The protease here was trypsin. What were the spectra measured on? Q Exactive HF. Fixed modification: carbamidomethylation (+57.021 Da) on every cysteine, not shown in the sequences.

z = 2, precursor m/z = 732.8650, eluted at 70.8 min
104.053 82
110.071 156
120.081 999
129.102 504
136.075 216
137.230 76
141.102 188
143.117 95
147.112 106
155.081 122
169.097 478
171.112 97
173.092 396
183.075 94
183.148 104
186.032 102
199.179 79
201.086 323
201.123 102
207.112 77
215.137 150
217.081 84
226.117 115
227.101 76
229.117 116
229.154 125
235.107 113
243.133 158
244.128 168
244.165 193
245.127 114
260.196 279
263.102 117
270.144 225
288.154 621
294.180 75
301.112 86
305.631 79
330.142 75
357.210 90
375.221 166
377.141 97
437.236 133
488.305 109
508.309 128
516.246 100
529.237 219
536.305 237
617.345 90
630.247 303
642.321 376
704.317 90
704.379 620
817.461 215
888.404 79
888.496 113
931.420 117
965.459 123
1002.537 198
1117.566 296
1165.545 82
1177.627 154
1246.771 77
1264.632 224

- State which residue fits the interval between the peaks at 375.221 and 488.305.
  The distance between the peaks is 113.084, which fits the residue mass of leucine or isoleucine (L/I), 113.084.

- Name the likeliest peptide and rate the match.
  EAFDNAISELDKL (confidence 99%)

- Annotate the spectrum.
  120.081 F immonium, 173.092 a2, 183.075 b2-H2O, 201.086 b2, 260.196 y2, 301.112 internal DNA, 330.142 b3-H2O, 357.210 y3-H2O, 375.221 y3, 377.141 internal FDN, 488.305 y4, 617.345 y5, 630.247 b6-H2O, 704.379 y6, 817.461 y7, 888.496 y8, 1002.537 y9, 1117.566 y10, 1264.632 y11

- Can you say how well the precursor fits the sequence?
  Calculation gives m/z 732.8645, hence an error of +0.7 ppm.